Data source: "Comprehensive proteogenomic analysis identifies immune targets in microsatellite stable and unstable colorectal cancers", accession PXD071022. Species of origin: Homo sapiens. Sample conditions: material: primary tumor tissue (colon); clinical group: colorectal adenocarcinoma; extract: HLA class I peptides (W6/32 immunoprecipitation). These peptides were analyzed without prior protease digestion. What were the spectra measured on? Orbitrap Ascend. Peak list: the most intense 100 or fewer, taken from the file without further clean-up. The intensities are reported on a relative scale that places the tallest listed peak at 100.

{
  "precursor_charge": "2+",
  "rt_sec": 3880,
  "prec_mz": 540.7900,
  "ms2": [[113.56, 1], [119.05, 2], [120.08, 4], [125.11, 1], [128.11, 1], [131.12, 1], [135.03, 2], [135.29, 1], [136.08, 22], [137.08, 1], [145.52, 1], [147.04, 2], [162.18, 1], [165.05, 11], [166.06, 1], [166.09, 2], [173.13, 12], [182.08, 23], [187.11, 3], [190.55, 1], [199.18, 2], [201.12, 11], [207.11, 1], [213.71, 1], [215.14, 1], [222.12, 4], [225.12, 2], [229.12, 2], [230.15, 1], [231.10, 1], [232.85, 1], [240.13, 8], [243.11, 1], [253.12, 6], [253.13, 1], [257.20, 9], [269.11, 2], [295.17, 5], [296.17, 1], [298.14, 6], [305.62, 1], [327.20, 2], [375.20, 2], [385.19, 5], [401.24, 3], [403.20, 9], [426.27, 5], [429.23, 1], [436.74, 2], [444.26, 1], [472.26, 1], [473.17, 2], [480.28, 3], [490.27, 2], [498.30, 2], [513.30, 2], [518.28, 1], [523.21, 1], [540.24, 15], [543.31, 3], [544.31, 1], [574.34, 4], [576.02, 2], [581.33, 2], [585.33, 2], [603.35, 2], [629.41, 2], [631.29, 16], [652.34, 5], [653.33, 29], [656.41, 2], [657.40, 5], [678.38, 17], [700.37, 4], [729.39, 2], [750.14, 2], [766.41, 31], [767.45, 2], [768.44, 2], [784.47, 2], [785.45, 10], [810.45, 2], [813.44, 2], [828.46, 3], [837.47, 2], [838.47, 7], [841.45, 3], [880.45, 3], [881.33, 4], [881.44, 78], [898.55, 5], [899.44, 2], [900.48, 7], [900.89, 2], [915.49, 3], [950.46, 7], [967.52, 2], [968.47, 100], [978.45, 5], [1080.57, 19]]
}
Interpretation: (pyro)-QKYPTKVSF
P(correct): 99%
Other candidates: none
PTMs: cyclisation to pyroglutamate on the N-terminus; Chemical formula: C52H77N11O14; Precursor error: +0.3 ppm; Bond coverage: 7 of 8; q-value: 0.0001; Source protein: InaD-like protein (PATJ, Q8NI35); Location: 1383-1391; Species: Homo sapiens
Assigned peaks: 136.08 -> imm(Y) | 1080.57 -> precursor | 678.38 -> y6 | 403.20 -> b3 | 240.13 -> b2 | 253.12 -> y2 | 385.19 -> b3-H2O | 120.08 -> imm(F) | 222.12 -> b2-H2O | 480.28 -> y4 | 828.46 -> b7 | 841.45 -> y7 | 915.49 -> b8 | 375.20 -> a3 | 166.09 -> y1 | 729.39 -> b6 | 810.45 -> b7-H2O | 581.33 -> y5 | 137.08 -> imm(Y) isotope
Probable co-eluting peptide: ISDLIRDSY, charge 2, m/z 541.28; its peaks: 182.08 -> y1 | 201.12 -> b2 | 269.11 -> y2 | 429.23 -> b4 | 540.24 -> y4 | 653.33 -> y5 | 766.41 -> y6 | 813.44 -> b7 | 881.44 -> y7 | 900.48 -> b8 | 968.47 -> y8